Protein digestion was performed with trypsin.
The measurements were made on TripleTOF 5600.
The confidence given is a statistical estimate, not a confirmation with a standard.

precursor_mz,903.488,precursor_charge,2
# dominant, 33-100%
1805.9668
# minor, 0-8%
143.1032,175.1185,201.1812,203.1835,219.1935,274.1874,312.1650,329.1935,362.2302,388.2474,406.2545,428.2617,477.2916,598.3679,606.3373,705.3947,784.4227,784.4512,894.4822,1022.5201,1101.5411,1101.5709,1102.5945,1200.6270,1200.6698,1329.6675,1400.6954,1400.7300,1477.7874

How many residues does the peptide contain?
14 residues.

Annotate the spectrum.
175.1185  y1
329.1935  y3
428.2617  y4
598.3679  y6
784.4512  y7
1101.5709  y10
1200.6270  y11
1329.6675  y12
1400.7300  y13
406.2545  b1
477.2916  b2
606.3373  b3
705.3947  b4
1022.5201  b7
1477.7874  b11
312.1650  y3-NH3
894.4822  p-H2O²⁺
1805.9668  p

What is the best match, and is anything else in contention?
1. [iTRAQ8plex]-TAEVSTEWGIVPGR 99%

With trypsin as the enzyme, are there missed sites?
Missed sites: 0.

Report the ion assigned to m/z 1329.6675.
It is y12 at m/z 1329.6675: the last 12 residues (EVSTEWGIVPGR), charge 1+.